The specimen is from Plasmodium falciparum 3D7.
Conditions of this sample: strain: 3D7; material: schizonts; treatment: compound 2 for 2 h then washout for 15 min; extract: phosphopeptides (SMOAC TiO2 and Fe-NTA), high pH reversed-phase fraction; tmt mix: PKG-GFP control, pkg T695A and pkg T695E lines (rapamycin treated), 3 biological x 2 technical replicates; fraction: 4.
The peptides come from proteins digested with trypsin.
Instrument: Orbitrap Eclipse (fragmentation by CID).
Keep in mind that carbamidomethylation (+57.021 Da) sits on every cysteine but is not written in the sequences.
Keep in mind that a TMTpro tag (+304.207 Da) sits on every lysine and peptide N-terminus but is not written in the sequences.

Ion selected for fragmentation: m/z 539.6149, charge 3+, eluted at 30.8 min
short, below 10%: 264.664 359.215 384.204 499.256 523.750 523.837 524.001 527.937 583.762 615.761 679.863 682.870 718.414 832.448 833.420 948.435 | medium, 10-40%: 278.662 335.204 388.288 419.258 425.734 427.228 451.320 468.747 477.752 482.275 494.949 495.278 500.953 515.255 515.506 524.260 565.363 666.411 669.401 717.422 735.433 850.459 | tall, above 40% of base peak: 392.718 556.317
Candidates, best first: {"NHIDS(+79.97)TNK": "98%"}
Mods: phosphorylation on S5
Molecular formula: C53[13C]14H112N15[15N]4O24P
Intensity explained: 64%
Bond coverage: 7 of 7
From protein: tRNA pseudouridine synthase, putative (PF3D7_0804600, C0H4R3)
Location: 303-310
Species: Plasmodium falciparum
Measured neutral mass: 1615.823 Da
Peak identities:
- 278.662: b2^2
- 335.204: b3^2
- 384.204: b4-NH3^2
- 392.718: b4^2
- 419.258: b1
- 425.734: y5-H3PO4^2
- 427.228: b5-H3PO4^2
- 451.320: y1
- 477.752: b6-H3PO4^2
- 482.275: y6-H3PO4^2
- 556.317: b2
- 565.363: y2
- 583.762: b7^2
- 666.411: y3
- 669.401: b3
- 735.433: y4-H3PO4
- 850.459: y5-H3PO4
- 948.435: y5